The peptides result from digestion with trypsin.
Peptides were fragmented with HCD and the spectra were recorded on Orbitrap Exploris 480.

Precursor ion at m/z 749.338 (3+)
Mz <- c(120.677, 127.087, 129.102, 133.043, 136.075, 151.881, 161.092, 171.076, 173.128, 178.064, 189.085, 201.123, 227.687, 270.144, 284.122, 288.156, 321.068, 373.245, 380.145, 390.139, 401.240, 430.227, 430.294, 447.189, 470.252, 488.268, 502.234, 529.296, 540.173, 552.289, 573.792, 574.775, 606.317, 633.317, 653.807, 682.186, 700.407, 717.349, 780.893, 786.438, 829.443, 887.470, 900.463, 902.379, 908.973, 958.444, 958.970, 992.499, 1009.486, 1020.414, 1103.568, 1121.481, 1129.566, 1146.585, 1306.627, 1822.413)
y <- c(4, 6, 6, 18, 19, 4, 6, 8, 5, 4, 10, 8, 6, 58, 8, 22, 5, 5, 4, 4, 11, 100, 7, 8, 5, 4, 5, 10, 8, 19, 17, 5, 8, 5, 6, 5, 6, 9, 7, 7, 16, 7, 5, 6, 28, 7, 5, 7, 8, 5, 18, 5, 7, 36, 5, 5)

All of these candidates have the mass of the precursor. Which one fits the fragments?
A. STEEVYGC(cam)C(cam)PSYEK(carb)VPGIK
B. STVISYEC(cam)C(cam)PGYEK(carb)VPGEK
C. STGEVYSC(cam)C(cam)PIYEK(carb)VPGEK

(B)
Matched b and y ions by option: 1 for A, 13 for B and 6 for C.

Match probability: 90%
Annotated peaks:
- 430.227: y4
- 529.296: y5
- 700.407: y6
- 829.443: y7
- 992.499: y8
- 1146.585: y10
- 573.792: y10^2
- 1306.627: y11
- 653.807: y11^2
- 189.085: b2
- 288.156: b3
- 401.240: b4
- 488.268: b5
- 129.102: y1-H2O
- 1129.566: y10-NH3
- 171.076: b2-H2O
- 270.144: b3-H2O
- 470.252: b5-H2O
- 633.317: b6-H2O
- 161.092: a2
- 373.245: a4
- 173.128: internal-TV-CO
- 201.123: internal-TV
- 284.122: internal-PGE
- 321.068: internal-C(cam)C(cam)
- 380.145: internal-SYE
- 447.189: internal-PGYE
- 540.173: internal-SYEC(cam)
- 133.043: C(cam) immonium
- 136.075: Y immonium